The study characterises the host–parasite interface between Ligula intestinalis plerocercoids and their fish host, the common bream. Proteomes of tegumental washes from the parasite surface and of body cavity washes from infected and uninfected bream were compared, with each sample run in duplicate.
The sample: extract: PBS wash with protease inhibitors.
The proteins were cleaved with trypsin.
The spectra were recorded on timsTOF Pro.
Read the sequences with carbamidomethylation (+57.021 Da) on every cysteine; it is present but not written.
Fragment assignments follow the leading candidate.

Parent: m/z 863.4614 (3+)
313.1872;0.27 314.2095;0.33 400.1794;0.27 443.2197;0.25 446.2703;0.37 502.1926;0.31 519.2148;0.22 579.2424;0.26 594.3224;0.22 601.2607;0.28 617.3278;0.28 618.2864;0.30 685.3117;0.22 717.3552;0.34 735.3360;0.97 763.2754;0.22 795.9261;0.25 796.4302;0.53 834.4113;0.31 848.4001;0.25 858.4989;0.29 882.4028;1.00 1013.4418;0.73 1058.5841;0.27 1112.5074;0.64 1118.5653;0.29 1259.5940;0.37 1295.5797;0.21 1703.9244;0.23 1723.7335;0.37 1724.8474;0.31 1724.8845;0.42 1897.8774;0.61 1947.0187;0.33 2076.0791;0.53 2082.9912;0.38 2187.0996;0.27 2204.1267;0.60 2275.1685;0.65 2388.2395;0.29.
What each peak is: -
Candidate: no confident match
Precursor neutral mass: 2587.362 Da